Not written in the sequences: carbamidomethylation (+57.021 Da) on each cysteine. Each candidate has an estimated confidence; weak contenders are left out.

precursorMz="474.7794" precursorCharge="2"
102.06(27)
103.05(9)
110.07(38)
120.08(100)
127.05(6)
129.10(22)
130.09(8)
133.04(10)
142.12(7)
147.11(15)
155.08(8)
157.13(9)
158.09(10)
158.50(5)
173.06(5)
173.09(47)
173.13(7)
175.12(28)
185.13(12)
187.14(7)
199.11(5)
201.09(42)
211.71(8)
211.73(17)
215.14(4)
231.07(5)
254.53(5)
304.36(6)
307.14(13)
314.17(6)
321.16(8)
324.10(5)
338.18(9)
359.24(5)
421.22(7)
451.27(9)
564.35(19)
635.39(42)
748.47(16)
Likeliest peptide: AEIAILYR
Reliability: 0.99
Other possibilities: none found
Formula: C44H73N11O12 | Theoretical neutral mass: 947.5440 Da | Cleavages seen: 6 of 7 | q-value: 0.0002 | Protein: DNA 3'-5' helicase (uvrD2, Q0K842)
Ion assignments:
* 173.09 = a2
* 201.09 = b2
* 635.39 = y5
* 175.12 = y1
* 102.06 = imm E
* 564.35 = y4
* 748.47 = y6
* 158.09 = y1-NH3
* 451.27 = y3
* 338.18 = y2
* 321.16 = y2-NH3
* 314.17 = b3

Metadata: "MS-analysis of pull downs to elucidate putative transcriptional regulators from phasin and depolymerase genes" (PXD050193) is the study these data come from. The material is from Cupriavidus necator H16. Conditions of this sample: strain: Re2058/pCB113 (derived from H16); material: promoter pull-down eluate from crude protein extract; medium: mineral salts medium with canola oil and urea; treatment: promoter DNA pull-down. Proteolytic enzyme: trypsin. Which instrument? Q Exactive HF. Where isotope peaks gave a fragment's charge, it was converted to its singly charged m/z.